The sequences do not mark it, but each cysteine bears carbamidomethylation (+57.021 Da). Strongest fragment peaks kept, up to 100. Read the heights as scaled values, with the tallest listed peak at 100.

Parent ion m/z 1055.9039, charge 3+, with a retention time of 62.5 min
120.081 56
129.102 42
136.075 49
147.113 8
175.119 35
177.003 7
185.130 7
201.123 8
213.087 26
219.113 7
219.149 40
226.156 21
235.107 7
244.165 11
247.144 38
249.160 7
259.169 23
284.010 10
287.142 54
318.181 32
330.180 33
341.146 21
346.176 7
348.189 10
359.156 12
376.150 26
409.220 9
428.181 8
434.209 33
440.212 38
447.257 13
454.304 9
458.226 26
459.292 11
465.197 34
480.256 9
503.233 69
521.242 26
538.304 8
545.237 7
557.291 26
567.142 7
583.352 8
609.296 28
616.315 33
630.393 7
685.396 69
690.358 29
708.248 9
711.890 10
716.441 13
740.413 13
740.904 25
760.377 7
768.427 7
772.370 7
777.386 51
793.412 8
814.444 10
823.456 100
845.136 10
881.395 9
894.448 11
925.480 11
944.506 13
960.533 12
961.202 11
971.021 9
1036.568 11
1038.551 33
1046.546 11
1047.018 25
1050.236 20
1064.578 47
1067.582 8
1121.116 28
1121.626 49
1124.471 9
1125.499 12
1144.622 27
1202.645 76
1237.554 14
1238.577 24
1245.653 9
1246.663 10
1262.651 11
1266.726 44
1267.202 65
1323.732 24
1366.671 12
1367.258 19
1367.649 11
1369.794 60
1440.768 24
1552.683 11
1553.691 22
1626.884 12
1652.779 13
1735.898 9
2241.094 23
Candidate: [Acetyl]-MLFSLKYLGMTLVEQPKGEELSAAAIKR
Certainty: high
Other candidates: nothing close
Modifications: acetylation on the N-terminus
Chemical formula: C143H237N35O41S2
Theoretical neutral mass: 3164.6978 Da
Bonds covered: 12 of 27
Source protein: Low density lipoprotein receptor adapter protein 1 (LDLRAP1, Q5SW96)
Location: 46-73
Measured neutral mass: 3164.690 Da
Peak assignments: 175.119 y_1, 716.441 y_7, 1144.622 y_11, 1369.794 y_13, 685.396 y_13^2, 1626.884 y_15, 1064.578 y_20^2, 1121.116 y_21^2, 1202.645 y_22^2, 960.533 y_26^3, 287.142 b_2, 434.209 b_3, 521.242 b_4, 925.480 b_7, 1038.551 b_8, 1440.768 b_12, 740.413 y_14-H2O^2, 740.904 y_14-NH3^2, 503.233 b_4-H2O, 616.315 b_5-H2O, 711.890 b_12-H2O^2, 1050.236 parent-NH3^3, 330.180 int. LFS-H2O, 348.189 int. LFS, 120.081 immonium F, 136.075 immonium Y, 1121.626 y_21^2 isotope

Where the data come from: The origin of the sample is Homo sapiens. Method used for fragmentation: HCD.